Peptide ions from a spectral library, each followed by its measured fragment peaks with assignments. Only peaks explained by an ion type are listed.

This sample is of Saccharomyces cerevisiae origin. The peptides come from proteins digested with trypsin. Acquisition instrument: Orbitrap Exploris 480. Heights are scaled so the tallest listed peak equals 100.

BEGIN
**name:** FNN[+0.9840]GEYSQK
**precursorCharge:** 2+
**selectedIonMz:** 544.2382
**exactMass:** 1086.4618
mz	Int.	Ion
101.071	3	immonium Q
102.055	5	immonium E
120.081	100	immonium F
129.102	12	y1-H2O
130.087	3	y1-NH3
136.076	4	immonium Y
147.113	8	y1
187.072	2	int(GE)
216.099	3	int(SQ)
230.078	3	int(NN[+0.9840])
234.124	3	a2
245.094	6	b2-NH3
257.162	3	y2-H2O
258.146	7	y2-NH3
262.119	8	b2
275.173	5	y2
302.098	3	int(N[+0.9840]GE)
360.121	2	b3-NH3
362.204	11	y3
377.145	2	b3
416.144	2	int(NN[+0.9840]GE)
417.142	2	b4-NH3
525.267	16	y4
654.308	3	y5
711.332	19	y6
808.350	2	y7-H2O
826.356	27	y7
922.397	3	y8-H2O
923.375	10	y8-NH3
940.401	18	y8
END
P(correct): 0.99

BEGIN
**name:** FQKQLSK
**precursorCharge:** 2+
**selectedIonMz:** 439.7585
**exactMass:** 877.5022
mz	Int.	Ion
120.081	100	immonium F
129.102	50	y1-H2O
130.087	25	y1-NH3
147.113	29	y1
234.145	17	y2
259.108	17	b2-NH3
276.134	16	b2
347.229	11	y3
357.220	16	y6-H2O++
357.712	12	y6-NH3++
603.379	53	y5
714.417	14	y6-NH3
731.445	22	y6
END
P(correct): 0.99

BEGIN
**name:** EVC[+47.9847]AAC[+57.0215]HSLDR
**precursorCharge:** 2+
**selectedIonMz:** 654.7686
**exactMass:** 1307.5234
mz	Int.	Ion
102.055	2	a1
110.072	5	immonium H
133.043	3	immonium C(cam)
175.119	16	y1
201.123	11	a2
204.081	2	int(AC[+57.0215]-CO)
211.108	2	b2-H2O
229.118	3	b2
232.075	4	int(AC[+57.0215])
290.147	10	y2
298.099	3	int(C[+57.0215]H)
305.158	3	y5-H2O++
314.163	18	y5++
380.115	2	b3
385.175	4	y6-H2O++
385.666	3	y6-NH3++
394.179	31	y6++
403.229	4	y3
420.690	9	y7-H2O++
429.698	100	y7++
433.140	4	b4-H2O
440.171	2	int(AAC[+57.0215]H)
453.207	2	int(HSLD)
456.214	4	y8-H2O++
465.217	64	y8++
472.253	3	y4-H2O
490.262	24	y4
540.711	12	y9++
590.245	2	y10++
609.316	2	y5-H2O
627.320	31	y5
770.327	2	y6-NH3
787.353	17	y6
858.389	25	y7
929.426	5	y8
1080.424	5	y9
END
P(correct): 0.90